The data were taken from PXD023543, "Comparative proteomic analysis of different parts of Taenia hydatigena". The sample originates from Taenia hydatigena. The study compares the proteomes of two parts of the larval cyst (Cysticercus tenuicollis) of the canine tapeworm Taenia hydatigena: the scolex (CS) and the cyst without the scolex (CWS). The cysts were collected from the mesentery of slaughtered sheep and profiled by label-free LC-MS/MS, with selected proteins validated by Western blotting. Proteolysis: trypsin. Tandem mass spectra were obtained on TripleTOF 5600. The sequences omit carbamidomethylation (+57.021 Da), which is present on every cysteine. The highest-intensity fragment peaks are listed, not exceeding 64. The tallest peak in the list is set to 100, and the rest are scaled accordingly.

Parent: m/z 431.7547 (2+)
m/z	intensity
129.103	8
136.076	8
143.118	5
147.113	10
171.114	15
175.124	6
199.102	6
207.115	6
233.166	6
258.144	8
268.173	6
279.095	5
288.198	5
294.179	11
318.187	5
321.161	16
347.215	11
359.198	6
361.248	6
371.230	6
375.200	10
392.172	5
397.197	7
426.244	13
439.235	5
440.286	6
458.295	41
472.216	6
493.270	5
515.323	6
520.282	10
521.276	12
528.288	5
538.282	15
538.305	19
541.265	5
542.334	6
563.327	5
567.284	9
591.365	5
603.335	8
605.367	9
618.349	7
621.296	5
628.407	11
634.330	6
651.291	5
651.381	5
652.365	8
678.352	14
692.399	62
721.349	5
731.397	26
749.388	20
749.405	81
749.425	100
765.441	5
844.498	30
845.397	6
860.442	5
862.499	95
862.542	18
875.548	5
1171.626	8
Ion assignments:
y(1)	147.113
y(3)	361.248
y(4)	458.295
y(5)	605.367
y(6)	692.399
y(7)	749.425
b(2)	171.114
b(3)	258.144
y(1)-H2O	129.103
y(4)-H2O	440.286
y(5)-H2O++	294.179
y(7)-H2O	731.397
a(2)	143.118
parent	862.499
Peptide call: IGSFPTIK, 0.99
Modified residues: none; Share of listed intensity explained: 45%; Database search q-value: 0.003